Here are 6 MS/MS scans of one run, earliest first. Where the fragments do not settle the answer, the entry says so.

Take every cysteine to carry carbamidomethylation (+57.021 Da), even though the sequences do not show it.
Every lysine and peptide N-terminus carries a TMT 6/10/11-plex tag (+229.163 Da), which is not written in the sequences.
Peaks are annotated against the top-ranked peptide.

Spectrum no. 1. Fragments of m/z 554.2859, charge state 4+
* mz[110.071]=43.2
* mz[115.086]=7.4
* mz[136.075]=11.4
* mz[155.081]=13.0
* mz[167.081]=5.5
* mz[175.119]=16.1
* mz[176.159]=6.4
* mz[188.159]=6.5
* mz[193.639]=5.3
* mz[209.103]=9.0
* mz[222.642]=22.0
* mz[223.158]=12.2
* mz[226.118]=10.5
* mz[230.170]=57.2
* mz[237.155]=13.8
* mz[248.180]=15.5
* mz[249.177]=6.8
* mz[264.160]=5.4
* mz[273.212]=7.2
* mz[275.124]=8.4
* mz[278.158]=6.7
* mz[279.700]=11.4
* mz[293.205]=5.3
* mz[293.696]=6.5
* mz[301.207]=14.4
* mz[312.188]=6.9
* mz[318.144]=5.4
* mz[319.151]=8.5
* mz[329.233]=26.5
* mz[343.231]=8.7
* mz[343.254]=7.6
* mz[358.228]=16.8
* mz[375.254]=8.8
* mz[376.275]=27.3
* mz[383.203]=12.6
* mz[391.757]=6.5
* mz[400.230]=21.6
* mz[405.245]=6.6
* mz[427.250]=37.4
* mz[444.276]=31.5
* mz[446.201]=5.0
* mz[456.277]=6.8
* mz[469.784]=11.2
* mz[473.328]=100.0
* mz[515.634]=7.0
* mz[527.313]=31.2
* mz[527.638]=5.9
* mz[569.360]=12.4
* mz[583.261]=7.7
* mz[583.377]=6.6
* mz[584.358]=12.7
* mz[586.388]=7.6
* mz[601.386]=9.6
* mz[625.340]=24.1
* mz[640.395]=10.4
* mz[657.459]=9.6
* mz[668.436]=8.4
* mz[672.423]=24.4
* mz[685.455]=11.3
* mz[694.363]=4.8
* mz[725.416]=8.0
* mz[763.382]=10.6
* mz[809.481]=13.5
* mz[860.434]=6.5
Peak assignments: y2 = 473.328; intact tag = 230.170; imm(H) = 110.071; b3-98 = 427.250; y1 = 376.275; y4 = 672.423; b2 = 358.228; b1 = 301.207; y5 = 809.481; y3-17 = 584.358; imm(Y) = 136.075; y3 = 601.386; b6-98 = 725.416; internal PGYQH = 583.261; a1 = 273.212; y3-18 = 583.377; y5^2 = 405.245; internal PGY = 318.144; internal PGYQ = 446.201
Leading candidate: AGS[Phospho]QLGPGYQHHAQPK (confidence 0.99)
PTMs: phosphorylation on S3 | Matched intensity: 45% | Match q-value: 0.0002 | Protein's organism: Homo sapiens

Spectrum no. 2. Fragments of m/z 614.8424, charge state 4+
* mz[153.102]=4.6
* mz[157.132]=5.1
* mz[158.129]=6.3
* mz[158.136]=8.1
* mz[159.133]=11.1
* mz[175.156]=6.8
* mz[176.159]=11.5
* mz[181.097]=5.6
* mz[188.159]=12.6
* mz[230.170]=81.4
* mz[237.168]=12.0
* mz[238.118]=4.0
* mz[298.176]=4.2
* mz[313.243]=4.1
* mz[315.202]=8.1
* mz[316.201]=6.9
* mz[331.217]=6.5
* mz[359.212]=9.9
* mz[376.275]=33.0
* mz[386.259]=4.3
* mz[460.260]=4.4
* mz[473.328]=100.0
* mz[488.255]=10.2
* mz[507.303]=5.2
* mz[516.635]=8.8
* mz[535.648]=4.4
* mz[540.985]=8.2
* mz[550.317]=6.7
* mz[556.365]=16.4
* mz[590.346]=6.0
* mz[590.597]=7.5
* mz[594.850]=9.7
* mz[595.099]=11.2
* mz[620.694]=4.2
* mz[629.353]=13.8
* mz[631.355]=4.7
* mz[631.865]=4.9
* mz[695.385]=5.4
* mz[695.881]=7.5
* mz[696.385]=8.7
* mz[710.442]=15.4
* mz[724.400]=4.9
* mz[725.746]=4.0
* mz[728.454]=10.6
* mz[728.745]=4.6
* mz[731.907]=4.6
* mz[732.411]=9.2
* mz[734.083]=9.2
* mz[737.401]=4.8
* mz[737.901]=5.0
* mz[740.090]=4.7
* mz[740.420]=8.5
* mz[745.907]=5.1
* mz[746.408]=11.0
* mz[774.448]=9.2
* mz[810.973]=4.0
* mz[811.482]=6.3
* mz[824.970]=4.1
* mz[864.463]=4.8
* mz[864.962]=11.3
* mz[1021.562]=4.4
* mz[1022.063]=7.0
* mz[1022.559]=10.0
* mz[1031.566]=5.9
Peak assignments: y2 = 473.328; intact tag = 230.170; y1 = 376.275; y3-98 = 556.365; y5-98 = 710.442; y2^2 = 237.168; b2 = 488.255; b1 = 359.212; b7^2 = 774.448; b7^3 = 516.635; precursor-98^4 isotope = 590.597; b8^3 = 550.317; a1 = 331.217; y6-98 = 811.482; precursor-98^4 = 590.346; a2 = 460.260; b8^2 = 824.970
Leading candidate: EESKKEETPGT[Phospho]PK (confidence 0.95); or EESKKEET[Phospho]PGTPK (confidence 0.05)
Same sequence; the site is what is uncertain.
PTMs: phosphorylation on T11 | Matched intensity: 51% | Protein's organism: Homo sapiens

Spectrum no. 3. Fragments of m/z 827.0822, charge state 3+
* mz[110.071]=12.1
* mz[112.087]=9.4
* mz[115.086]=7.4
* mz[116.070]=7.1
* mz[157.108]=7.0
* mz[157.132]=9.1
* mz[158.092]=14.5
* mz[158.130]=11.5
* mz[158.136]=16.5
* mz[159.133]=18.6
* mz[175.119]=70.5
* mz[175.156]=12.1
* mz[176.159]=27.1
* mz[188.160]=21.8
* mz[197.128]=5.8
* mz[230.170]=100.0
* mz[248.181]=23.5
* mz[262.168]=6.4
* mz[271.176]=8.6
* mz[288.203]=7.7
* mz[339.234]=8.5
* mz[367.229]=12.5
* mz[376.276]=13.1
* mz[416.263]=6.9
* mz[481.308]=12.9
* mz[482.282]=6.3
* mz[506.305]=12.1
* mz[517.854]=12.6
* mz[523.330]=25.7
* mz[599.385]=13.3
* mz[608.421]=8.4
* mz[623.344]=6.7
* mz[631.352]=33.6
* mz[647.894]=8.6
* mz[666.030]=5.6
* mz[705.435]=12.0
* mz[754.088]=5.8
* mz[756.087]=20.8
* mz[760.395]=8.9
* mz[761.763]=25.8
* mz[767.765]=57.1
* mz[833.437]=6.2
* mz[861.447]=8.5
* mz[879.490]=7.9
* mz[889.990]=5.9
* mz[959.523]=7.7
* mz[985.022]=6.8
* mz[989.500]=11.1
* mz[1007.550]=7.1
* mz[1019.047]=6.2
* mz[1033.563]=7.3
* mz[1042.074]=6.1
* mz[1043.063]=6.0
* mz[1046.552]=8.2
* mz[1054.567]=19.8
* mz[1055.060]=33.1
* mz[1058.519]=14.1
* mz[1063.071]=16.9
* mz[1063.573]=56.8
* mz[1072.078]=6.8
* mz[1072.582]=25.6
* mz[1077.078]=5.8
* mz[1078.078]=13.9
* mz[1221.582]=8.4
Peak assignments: intact tag = 230.170; y1 = 175.119; y5 = 631.352; b2 = 523.330; y1-17 = 158.092; y9-98 = 1058.519; b1 = 367.229; imm(H) = 110.071; b2-17 = 506.305; b4-98 = 705.435; y8 = 989.500; imm(R-17) = 112.087; y6 = 760.395; y2-17 = 271.176; a1 = 339.234; y7 = 861.447; a3 = 608.421; y10-98 = 1221.582; y2 = 288.203; y1-18 = 157.108; y3 = 416.263; b2^2 = 262.168
Leading candidate: HRIS[Phospho]KYS[Phospho]QTESQQIR (confidence 0.95)
PTMs: phosphorylation on S4 and phosphorylation on S7 | Matched intensity: 40% | Protein's organism: Homo sapiens

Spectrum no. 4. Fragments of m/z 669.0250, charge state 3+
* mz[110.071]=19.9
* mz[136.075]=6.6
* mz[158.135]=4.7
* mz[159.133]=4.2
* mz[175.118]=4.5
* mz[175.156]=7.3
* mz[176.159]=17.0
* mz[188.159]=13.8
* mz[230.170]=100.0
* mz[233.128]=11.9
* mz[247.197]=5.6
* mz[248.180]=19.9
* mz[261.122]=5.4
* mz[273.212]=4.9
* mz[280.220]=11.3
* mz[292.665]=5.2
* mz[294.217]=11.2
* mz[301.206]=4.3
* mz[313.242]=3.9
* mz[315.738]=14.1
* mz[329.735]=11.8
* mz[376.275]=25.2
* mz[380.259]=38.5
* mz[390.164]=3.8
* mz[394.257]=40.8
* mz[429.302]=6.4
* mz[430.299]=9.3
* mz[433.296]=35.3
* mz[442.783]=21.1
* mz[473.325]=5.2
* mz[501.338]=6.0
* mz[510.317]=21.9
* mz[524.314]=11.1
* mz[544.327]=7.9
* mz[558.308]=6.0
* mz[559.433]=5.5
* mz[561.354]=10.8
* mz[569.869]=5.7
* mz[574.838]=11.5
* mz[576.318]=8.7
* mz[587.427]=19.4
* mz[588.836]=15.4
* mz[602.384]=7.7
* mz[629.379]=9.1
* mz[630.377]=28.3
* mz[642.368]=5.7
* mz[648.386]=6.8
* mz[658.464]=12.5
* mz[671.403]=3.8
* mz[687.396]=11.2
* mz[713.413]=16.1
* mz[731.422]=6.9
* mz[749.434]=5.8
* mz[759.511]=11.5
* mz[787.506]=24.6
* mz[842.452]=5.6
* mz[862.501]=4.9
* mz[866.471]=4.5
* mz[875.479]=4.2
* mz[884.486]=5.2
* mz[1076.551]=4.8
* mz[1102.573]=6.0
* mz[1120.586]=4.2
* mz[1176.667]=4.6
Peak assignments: intact tag = 230.170; b3^2 = 394.257; y2 = 433.296; y4-18 = 630.377; y1 = 376.275; b3 = 787.506; b4^2 = 442.783; b1 = 587.427; b6^2 = 588.836; b2 = 658.464; internal PY-28 = 233.128; b2^2 = 329.735; a3 = 759.511; b1^2 = 294.217; b5^2 = 524.314; y3 = 561.354; y3-17 = 544.327; y5-98 = 731.422; y4 = 648.386; imm(Y) = 136.075; a1 = 559.433; internal PY = 261.122; b6 = 1176.667; y8-98 = 1120.586; internal EPY = 390.164
Leading candidate: KAEPYET[Phospho]SQGK (confidence 0.60); or KAEPYETS[Phospho]QGK (confidence 0.35)
Same sequence; the site is what is uncertain.
Protein's organism: Homo sapiens

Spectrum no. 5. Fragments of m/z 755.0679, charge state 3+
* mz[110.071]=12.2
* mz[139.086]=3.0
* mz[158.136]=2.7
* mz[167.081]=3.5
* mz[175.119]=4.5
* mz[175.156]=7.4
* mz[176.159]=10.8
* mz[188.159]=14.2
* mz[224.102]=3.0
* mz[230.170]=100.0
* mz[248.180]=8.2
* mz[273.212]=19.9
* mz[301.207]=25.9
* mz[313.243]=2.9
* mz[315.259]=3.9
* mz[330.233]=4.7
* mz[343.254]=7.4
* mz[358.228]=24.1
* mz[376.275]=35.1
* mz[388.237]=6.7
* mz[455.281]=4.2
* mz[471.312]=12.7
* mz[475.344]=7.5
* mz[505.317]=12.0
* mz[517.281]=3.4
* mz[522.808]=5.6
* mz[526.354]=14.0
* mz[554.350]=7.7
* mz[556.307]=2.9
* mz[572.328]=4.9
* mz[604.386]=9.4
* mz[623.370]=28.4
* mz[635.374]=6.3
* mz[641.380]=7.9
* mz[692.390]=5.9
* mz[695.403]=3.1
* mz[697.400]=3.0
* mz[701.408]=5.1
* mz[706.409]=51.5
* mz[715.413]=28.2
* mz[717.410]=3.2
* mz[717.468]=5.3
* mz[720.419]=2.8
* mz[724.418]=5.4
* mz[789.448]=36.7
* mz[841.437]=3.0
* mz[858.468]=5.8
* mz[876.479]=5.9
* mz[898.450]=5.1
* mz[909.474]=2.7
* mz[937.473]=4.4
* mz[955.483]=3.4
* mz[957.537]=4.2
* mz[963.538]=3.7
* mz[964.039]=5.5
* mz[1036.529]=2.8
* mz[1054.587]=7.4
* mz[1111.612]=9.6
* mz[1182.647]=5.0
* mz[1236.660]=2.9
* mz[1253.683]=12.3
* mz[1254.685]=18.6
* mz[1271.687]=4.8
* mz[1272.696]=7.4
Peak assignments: intact tag = 230.170; y1 = 376.275; b1 = 301.207; a1 = 273.212; y2 = 505.317; y3 = 604.386; b2 = 388.237; b6-98^2 = 522.808; y4 = 717.468; y6-17 = 957.537; b3 = 517.281
Leading candidate: ASEKS[Phospho]TM[Oxidation]EQLVEK (confidence 0.50); or ASEKST[Phospho]M[Oxidation]EQLVEK (confidence 0.45)
Same sequence; the site is what is uncertain.
Protein's organism: Homo sapiens

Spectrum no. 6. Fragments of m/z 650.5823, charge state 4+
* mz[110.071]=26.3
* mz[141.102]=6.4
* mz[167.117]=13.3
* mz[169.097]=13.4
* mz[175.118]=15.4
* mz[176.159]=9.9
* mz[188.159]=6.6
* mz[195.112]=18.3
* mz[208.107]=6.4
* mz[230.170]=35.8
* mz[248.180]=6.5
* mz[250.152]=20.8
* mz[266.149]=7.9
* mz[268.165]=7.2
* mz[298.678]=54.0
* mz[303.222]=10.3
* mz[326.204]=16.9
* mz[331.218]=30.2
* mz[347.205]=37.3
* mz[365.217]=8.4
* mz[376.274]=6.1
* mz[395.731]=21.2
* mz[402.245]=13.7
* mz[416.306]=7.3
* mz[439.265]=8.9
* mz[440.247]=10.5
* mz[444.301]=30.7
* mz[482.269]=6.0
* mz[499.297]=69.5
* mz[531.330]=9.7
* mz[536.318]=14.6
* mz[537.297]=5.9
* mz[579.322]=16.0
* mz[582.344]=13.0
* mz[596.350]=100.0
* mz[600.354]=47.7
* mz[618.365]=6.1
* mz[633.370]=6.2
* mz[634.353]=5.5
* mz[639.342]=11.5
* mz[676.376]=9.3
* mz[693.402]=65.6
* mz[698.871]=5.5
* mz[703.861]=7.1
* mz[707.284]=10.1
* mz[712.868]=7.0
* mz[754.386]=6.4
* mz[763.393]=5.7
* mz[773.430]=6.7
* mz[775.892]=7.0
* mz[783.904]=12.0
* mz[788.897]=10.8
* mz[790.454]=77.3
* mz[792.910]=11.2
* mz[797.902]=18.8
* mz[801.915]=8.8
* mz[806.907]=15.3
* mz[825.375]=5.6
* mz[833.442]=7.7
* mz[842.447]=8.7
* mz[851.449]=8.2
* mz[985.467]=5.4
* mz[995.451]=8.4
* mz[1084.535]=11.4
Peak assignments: y6 = 596.350; y8 = 790.454; y5 = 499.297; y7 = 693.402; y6^2 = 298.678; b4-18 = 600.354; y7^2 = 347.205; intact tag = 230.170; b2 = 444.301; b1 = 331.218; y8^2 = 395.731; y5^2 = 250.152; internal PP = 195.112; y6-17 = 579.322; y1 = 175.118; b14-98^2 = 806.907; y4 = 402.245; internal PA = 169.097; internal PP-28 = 167.117; a1 = 303.222; b3 = 531.330; y7-17 = 676.376; internal PPAV = 365.217; internal PPA = 266.149; a2 = 416.306; internal PAV = 268.165; b12-98^2 = 712.868; y8-17 = 773.430; internal PA-28 = 141.102; b4 = 618.365; y5-17 = 482.269; b13-98^2 = 763.393
Leading candidate: TLSSPS[Phospho]NRPSGETSVPPPPAVGR (confidence 0.35); or TLSS[Phospho]PSNRPSGETSVPPPPAVGR (confidence 0.30); or TLSSPSNRPS[Phospho]GETSVPPPPAVGR (confidence 0.25)
Same sequence; the site is what is uncertain.
Protein's organism: Homo sapiens

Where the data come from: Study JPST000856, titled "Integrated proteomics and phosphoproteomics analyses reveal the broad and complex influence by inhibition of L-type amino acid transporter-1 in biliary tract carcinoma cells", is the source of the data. The sample derives from Homo sapiens. Experimental condition: strain: KKU-100; material: biliary tract cancer cells; extract: IMAC phosphopeptide enrichment. Protein cleavage by trypsin. Run on Q Exactive.